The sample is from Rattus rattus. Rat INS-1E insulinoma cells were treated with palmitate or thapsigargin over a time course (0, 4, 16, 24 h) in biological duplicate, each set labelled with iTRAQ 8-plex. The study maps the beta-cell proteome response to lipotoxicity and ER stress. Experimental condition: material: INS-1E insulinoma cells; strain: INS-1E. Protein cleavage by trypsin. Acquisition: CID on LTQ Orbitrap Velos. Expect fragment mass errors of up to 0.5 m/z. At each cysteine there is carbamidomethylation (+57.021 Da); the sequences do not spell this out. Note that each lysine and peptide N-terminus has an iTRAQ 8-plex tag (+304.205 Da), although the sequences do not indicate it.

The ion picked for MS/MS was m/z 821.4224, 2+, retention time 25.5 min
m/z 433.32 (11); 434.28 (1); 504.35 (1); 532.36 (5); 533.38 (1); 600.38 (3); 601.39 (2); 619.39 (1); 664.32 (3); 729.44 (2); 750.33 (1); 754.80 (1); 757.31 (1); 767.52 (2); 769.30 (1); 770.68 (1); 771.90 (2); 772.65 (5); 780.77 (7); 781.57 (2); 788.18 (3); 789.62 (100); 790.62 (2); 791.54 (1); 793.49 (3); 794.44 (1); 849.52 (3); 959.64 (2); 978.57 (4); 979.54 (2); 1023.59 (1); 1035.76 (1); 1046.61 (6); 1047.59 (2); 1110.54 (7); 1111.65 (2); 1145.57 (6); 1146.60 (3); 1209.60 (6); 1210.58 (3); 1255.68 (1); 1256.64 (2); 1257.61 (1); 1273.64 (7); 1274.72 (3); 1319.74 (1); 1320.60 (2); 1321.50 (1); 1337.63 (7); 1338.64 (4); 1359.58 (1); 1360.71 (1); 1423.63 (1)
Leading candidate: QVSTEEGM(ox)TLAR 90%
Modifications: oxidation on M8
Elemental formula: C60[13C]7H116N19[15N]O25S
Precursor error: -2.7 ppm
Bonds covered: 4 of 11
Neutral mass: 1640.830 Da
Interpreted peaks:
m/z 433.32 (11) "b1"; 434.28 (1) "b1+i"; 504.35 (1) "unassigned"; 532.36 (5) "b2"; 533.38 (1) "b2+i"; 600.38 (3) "unassigned"; 601.39 (2) "unassigned"; 619.39 (1) "unassigned"; 664.32 (3) "y6"; 729.44 (2) "unassigned"; 750.33 (1) "unassigned"; 754.80 (1) "unassigned"; 757.31 (1) "unassigned"; 767.52 (2) "unassigned"; 769.30 (1) "unassigned"; 770.68 (1) "unassigned"; 771.90 (2) "unassigned"; 772.65 (5) "unassigned"; 780.77 (7) "unassigned"; 781.57 (2) "unassigned"; 788.18 (3) "unassigned"; 789.62 (100) "unassigned"; 790.62 (2) "unassigned"; 791.54 (1) "unassigned"; 793.49 (3) "y7"; 794.44 (1) "y7+i"; 849.52 (3) "b5"; 959.64 (2) "unassigned"; 978.57 (4) "b6"; 979.54 (2) "b6+i"; 1023.59 (1) "unassigned"; 1035.76 (1) "unassigned"; 1046.61 (6) "unassigned"; 1047.59 (2) "unassigned"; 1110.54 (7) "y10"; 1111.65 (2) "y10+i"; 1145.57 (6) "unassigned"; 1146.60 (3) "unassigned"; 1209.60 (6) "y11"; 1210.58 (3) "y11+i"; 1255.68 (1) "unassigned"; 1256.64 (2) "unassigned"; 1257.61 (1) "unassigned"; 1273.64 (7) "unassigned"; 1274.72 (3) "unassigned"; 1319.74 (1) "unassigned"; 1320.60 (2) "unassigned"; 1321.50 (1) "unassigned"; 1337.63 (7) "unassigned"; 1338.64 (4) "unassigned"; 1359.58 (1) "unassigned"; 1360.71 (1) "unassigned"; 1423.63 (1) "unassigned"